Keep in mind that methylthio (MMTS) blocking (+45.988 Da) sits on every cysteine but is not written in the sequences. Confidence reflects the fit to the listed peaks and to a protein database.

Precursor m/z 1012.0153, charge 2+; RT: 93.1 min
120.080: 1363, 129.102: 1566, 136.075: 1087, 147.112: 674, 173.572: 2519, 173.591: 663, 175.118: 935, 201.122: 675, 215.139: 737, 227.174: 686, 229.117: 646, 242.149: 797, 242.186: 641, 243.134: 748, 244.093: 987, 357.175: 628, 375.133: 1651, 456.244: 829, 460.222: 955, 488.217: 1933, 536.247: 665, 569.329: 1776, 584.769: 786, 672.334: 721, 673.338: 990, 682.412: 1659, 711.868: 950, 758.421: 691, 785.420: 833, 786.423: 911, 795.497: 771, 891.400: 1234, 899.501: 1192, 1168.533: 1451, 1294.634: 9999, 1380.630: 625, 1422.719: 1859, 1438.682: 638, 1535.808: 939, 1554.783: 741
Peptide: DMAGLLKPAACTMLVSSLR
Certainty: strong
Theoretical neutral mass: 2022.0134 Da
Precursor error: +1.3 ppm
Bond coverage: 5 of 18
Neutral mass: 2022.016 Da
Order not fixed by the main ion series: D1-G4, P8-L18
Assignments:
120.080: 1363 "unknown", 129.102: 1566 "unknown", 136.075: 1087 "unknown", 147.112: 674 "unknown", 173.572: 2519 "unknown", 173.591: 663 "unknown", 175.118: 935 "y1", 201.122: 675 "unknown", 215.139: 737 "unknown", 227.174: 686 "unknown", 229.117: 646 "unknown", 242.149: 797 "int AGL", 242.186: 641 "unknown", 243.134: 748 "unknown", 244.093: 987 "unknown", 357.175: 628 "unknown", 375.133: 1651 "b4", 456.244: 829 "unknown", 460.222: 955 "a5", 488.217: 1933 "b5", 536.247: 665 "unknown", 569.329: 1776 "unknown", 584.769: 786 "unknown", 672.334: 721 "unknown", 673.338: 990 "unknown", 682.412: 1659 "unknown", 711.868: 950 "y13++", 758.421: 691 "unknown", 785.420: 833 "unknown", 786.423: 911 "unknown", 795.497: 771 "unknown", 891.400: 1234 "unknown", 899.501: 1192 "unknown", 1168.533: 1451 "unknown", 1294.634: 9999 "y12", 1380.630: 625 "unknown", 1422.719: 1859 "y13", 1438.682: 638 "unknown", 1535.808: 939 "y14", 1554.783: 741 "unknown"

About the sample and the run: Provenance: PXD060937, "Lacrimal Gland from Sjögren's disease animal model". Species of origin: Mus musculus. Conditions of this sample: material: lacrimal gland; strain: NOR/LtJ (NOD-derived); health: Sjögren's disease model (dry eye); time: 38 weeks of age; extract: urea lysate, S-Trap tryptic digest. Enzyme: trypsin. The instrument was Orbitrap Fusion ETD, and the fragmentation method was HCD.